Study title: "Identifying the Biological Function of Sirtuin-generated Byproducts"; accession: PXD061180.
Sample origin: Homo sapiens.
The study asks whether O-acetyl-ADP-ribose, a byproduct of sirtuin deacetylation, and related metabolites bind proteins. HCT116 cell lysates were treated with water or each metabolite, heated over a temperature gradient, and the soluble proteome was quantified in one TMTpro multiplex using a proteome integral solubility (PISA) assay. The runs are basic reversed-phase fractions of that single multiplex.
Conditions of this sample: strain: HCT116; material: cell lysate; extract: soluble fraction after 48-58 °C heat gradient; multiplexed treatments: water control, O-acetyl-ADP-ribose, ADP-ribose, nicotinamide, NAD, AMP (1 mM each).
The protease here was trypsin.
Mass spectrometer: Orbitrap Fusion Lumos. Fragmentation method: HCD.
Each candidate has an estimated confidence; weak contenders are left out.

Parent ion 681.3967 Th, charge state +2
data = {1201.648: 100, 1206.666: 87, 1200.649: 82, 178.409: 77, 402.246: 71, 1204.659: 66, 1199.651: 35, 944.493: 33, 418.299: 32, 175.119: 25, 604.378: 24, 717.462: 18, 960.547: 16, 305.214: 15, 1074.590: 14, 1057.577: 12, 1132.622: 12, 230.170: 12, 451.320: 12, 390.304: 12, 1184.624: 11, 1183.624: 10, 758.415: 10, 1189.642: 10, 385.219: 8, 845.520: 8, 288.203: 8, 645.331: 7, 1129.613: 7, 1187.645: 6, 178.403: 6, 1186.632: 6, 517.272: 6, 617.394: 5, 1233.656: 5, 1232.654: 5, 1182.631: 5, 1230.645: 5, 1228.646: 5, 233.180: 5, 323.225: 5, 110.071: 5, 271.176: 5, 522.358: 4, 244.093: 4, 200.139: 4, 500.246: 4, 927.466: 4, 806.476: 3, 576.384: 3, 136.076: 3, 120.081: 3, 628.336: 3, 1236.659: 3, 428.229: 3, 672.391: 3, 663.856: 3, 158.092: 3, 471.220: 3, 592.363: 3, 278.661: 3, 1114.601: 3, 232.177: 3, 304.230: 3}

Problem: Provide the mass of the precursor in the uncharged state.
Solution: 1360.779 Da. Working: subtract the proton mass 1.00728 from the m/z, then multiply by 2.

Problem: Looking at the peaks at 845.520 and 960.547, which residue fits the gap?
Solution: Between the peaks lies a gap of 115.027, matching aspartate (D), for which the residue mass is 115.027.

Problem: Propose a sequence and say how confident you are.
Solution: (+304.21)-LWLQDNIR (confidence 99%)

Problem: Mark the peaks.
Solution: 175.119: y1, 288.203: y2, 402.246: y3, 517.272: y4, 645.331: y5, 758.415: y6, 944.493: y7, 418.299: b1, 604.378: b2, 717.462: b3, 845.520: b4, 960.547: b5, 1074.590: b6, 158.092: y1-NH3, 271.176: y2-NH3, 385.219: y3-NH3, 500.246: y4-NH3, 927.466: y7-NH3, 390.304: a1, 576.384: a2, 672.391: precursor-H2O^2+, 428.229: internal WLQ, 471.220: internal LQDN, 305.214: tag ion

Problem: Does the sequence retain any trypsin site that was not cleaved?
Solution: Zero.

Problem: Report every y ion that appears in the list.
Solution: y1, y2, y3, y4, y5, y6 and y7.

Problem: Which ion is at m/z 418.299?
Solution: m/z 418.299 is labelled b1, which refers to the first residue (L), charge 1+.